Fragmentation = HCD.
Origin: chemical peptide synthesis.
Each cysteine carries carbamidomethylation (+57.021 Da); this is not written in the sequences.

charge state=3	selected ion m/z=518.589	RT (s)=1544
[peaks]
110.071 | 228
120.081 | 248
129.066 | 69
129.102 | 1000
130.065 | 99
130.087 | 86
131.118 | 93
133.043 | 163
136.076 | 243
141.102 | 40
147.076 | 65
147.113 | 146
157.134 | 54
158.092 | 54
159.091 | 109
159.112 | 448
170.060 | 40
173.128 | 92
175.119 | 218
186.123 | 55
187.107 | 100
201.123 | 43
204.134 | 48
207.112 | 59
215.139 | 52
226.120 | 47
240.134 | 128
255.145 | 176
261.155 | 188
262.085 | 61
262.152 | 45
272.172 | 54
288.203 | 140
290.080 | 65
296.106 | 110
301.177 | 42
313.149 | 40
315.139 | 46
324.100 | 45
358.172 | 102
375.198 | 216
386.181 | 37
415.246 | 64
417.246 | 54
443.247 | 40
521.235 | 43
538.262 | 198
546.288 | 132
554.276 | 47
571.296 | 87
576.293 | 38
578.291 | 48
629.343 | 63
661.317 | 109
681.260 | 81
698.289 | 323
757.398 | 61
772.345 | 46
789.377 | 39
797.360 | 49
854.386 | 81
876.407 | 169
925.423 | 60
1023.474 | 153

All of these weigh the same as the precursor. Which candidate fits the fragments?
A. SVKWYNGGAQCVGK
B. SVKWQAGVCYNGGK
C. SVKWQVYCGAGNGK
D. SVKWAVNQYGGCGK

The peptide is SVKWQAGVCYNGGK (B).

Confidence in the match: almost certain
Fragment annotation:
ion	m/z
y(1)+	147.113
y(2)+	204.134
y(3)+	261.155
y(4)+	375.198
y(5)+	538.262
y(6)+	698.289
y(7)+	797.360
y(8)+	854.386
y(9)+	925.423
b(2)+	187.107
b(5)+	629.343
b(7)+	757.398
y(1)-H2O+	129.102
y(1)-NH3+	130.087
y(2)-H2O+	186.123
y(4)-NH3+	358.172
y(5)-NH3+	521.235
y(6)-NH3+	681.260
a(2)+	159.112
int(WQA)	386.181
immonium C(cam)	133.043
immonium Y	136.076
immonium W	159.091